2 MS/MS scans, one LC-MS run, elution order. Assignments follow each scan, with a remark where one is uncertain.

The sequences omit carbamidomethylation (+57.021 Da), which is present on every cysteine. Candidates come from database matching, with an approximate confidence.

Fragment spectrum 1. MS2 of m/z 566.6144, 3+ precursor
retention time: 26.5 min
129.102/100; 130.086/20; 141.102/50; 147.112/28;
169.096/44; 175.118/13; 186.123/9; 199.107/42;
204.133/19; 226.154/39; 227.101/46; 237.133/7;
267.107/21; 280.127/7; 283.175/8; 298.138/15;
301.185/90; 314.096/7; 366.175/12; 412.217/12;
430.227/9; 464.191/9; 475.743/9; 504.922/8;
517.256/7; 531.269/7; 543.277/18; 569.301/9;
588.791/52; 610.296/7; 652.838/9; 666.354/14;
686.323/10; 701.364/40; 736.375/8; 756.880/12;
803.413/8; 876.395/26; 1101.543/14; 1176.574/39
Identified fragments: -
Best candidate: unassigned
Several fragments fit a peptide of similar m/z: APEPKPEFHVHEPGK (3+, m/z 566.96): y1 147.112, b2 169.096, y2 204.133, b3 298.138, y3 301.185, y4 430.227, y6 666.354, y7 803.413, y10 1176.574

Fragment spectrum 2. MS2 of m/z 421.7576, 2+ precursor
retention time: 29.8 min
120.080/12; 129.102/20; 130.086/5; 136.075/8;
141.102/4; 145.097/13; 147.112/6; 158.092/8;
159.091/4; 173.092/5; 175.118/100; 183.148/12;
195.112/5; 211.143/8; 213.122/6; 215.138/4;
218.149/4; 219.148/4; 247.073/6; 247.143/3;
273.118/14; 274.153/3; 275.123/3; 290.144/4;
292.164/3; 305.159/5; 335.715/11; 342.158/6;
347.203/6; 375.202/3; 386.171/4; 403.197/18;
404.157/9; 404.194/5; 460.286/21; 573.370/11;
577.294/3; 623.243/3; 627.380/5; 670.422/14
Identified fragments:
145.097: a2
158.092: y1-NH3
173.092: b2
175.118: y1
183.148: internal PL-CO
211.143: internal PL
335.715: y6²⁺
347.203: y3
460.286: y4
573.370: y5
670.422: y6
Best candidate: TAPLIATR, high
Modified residues: none; Monoisotopic mass: 841.5022 Da; Error: -1.8 ppm; Order taken from the database: T1-A2, A6-T7

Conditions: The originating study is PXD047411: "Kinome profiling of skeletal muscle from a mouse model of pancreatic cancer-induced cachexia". The sample was obtained from Mus musculus. The study examines how pancreatic cancer-induced cachexia changes the active kinome of skeletal muscle. Mice received orthotopic pancreatic cancer cells or a sham surgery. Quadriceps muscle was collected when tumour-bearing mice showed cachexia and was profiled by kinase inhibitor bead enrichment and LC-MS/MS. Conditions of this sample: strain: C57BL/6J; material: quadriceps muscle; extract: multiplexed kinase inhibitor bead enrichment. Digestion enzyme: trypsin. MS instrument: Q Exactive HF | fragmentation: HCD.